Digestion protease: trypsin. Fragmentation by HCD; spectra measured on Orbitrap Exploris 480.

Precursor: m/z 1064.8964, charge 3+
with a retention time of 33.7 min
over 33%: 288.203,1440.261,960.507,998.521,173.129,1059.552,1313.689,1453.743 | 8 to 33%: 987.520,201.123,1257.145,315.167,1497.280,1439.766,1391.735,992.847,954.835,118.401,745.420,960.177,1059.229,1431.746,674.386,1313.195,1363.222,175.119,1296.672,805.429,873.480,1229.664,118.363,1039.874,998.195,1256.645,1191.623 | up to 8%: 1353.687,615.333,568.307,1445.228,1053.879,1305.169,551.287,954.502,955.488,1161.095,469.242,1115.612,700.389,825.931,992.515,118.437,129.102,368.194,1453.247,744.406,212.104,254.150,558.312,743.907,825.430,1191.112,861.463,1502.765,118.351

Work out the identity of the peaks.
{"175.119": "y1 +R", "288.203": "y2 +L", "674.386": "y6", "745.420": "y7 +A", "873.480": "y8 +Q", "987.520": "y9 +N", "1115.612": "y10 +K", "558.312": "y10 2+", "1229.664": "y11 +N", "615.333": "y11 2+", "700.389": "y13 2+ +GL", "743.907": "y14 2+ +S", "825.430": "y15 2+ +Y", "1191.112": "y21 2+", "1256.645": "y22 2+ +M", "1313.195": "y23 2+ +I", "1439.766": "y26 2+ +PGV", "960.177": "y26 3+", "201.123": "b2 +SI", "315.167": "b3 +N", "469.242": "b5 +PG", "568.307": "b6 +V", "1453.247": "b27 2+", "551.287": "b6-NH3", "173.129": "a2", "1059.229": "parent-NH3 3+", "254.150": "int PGV", "368.194": "int NPGV", "744.406": "y14 2+ M+1", "825.931": "y15 2+ M+1", "1191.623": "y21 2+ M+1", "1257.145": "y22 2+ M+1"}

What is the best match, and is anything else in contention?
SINPGVIMNNRLYAYSGLNKNQAGTLDLR - firm, 99%